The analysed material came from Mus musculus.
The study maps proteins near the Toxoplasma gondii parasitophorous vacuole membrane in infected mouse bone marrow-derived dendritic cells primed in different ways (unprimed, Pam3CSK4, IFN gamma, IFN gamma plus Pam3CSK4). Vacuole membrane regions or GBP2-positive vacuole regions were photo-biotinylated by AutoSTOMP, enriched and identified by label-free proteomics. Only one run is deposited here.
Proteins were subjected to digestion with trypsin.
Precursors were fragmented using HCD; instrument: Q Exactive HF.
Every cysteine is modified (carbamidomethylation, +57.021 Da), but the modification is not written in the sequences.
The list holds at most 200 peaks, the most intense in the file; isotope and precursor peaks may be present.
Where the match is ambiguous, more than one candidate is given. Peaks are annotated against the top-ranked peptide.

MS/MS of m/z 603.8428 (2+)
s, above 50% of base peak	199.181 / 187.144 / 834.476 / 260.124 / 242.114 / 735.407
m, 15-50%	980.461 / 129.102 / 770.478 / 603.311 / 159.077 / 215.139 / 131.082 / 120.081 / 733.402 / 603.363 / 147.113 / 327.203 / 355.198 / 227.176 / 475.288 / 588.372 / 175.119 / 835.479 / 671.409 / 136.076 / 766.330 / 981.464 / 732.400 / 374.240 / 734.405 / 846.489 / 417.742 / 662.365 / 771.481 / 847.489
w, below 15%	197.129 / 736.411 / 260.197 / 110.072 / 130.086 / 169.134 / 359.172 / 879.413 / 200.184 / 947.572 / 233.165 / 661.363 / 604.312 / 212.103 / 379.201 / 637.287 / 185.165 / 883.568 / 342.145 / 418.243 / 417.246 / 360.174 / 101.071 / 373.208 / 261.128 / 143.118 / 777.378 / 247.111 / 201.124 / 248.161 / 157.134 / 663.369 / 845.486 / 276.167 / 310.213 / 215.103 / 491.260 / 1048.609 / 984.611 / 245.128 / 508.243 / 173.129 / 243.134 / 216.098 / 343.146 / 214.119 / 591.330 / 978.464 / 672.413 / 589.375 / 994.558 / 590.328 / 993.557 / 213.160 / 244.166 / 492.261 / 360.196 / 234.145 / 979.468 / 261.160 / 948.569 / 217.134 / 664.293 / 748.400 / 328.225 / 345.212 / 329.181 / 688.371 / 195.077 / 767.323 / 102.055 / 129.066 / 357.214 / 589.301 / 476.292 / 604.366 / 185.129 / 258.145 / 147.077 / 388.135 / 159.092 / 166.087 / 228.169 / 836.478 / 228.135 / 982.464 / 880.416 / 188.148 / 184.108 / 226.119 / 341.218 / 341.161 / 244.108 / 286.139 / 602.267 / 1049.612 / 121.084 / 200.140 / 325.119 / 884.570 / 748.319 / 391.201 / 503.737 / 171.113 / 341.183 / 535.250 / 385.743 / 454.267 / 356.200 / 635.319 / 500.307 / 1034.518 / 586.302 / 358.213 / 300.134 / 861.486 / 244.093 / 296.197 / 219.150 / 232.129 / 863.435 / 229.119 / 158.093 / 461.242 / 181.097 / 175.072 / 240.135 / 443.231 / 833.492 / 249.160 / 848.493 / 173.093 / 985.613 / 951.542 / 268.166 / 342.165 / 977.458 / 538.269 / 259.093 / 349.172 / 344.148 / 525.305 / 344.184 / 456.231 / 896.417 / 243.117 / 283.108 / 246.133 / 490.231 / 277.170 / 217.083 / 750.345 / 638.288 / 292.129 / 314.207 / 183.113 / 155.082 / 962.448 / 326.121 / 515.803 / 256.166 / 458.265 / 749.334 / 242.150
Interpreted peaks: y1-18 129.10, y1-17 130.09, a2 131.08, y1 147.11, b2 159.08, a3 232.13, b3-18 242.11, b3-18 isotope 243.12, b3 260.12, y2 260.20, b3 isotope 261.13, TIV-18 internal 296.20, TIV internal 314.21, LTN internal 329.18, a4 345.21, b4-18 355.20, b4-18 isotope 356.20, y3-17 357.21, IVM[Oxidation] internal 360.20, b4 373.21, y3 374.24, y7-64^2 385.74, y7^2 417.74, y7^2 isotope 418.24, b5-18 454.27, y4-17 458.27, TIVM[Oxidation] internal 461.24, y4 475.29, y4 isotope 476.29, y9-18^2 515.80, y5 588.37, y5 isotope 589.38, y6-64 671.41, y6-64 isotope 672.41, b7 732.40, y6 735.41, y6 isotope 736.41, y7-64 770.48, y7-64 isotope 771.48, y7 834.48, y7 isotope 835.48, y7 2nd isotope 836.48, y8-64 883.57, y8-64 isotope 884.57, y9-64 984.61, y9-64 isotope 985.61, y9 1048.61, y9 isotope 1049.61
Peptide: SATIVM[Oxidation]LTNLK (very high, 99%)
Calculated monoisotopic mass: 1205.6690 Da | Bond coverage: 9 of 10 | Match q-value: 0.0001 | Protein match: Receptor-type tyrosine-protein phosphatase epsilon (Ptpre, P49446) | Protein positions: 226-236 | Taxon: Mus musculus | Measured neutral mass: 1205.671 Da | Residues whose order the peaks leave open: S1-A2
Likely interfering peptide: LITLEEEMTK [z=2] - b2 227.18, y2 248.16, b3 328.23, y3 379.20, y4 508.24, y5 637.29, y6 766.33, y7 879.41, y8 980.46